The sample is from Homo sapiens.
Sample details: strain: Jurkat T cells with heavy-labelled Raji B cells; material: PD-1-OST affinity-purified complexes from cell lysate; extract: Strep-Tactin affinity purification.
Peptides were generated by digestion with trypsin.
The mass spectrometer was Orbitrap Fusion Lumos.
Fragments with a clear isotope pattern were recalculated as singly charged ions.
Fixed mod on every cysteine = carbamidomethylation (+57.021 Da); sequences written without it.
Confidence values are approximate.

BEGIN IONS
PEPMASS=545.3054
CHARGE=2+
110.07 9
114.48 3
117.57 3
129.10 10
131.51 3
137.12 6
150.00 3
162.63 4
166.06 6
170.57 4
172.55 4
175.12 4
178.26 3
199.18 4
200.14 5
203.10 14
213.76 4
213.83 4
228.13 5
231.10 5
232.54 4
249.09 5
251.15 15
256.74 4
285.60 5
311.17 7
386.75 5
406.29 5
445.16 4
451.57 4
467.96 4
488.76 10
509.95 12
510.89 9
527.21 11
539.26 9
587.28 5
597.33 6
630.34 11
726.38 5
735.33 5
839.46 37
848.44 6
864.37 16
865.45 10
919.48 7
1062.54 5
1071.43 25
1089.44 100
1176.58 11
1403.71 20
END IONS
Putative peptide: LHLEGQQVR[+10.0083]
Reliability: near certain, 99%
Molecular formula: C40[13C]6H78N12[15N]4O14; Theoretical neutral mass: 1088.5966 Da; Matched intensity: 17%; Bonds covered: 4 of 8; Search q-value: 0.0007; Source protein: Unconventional myosin-XVIIIa (MYO18A, Q92614); Position in protein: 1444-1452; Species: Homo sapiens; Order not fixed by the main ion series: G5-R9
Marked peaks:
110.07	imm(H)
251.15	b2
488.76	y8^2
597.33	y5
726.38	y6
839.46	y7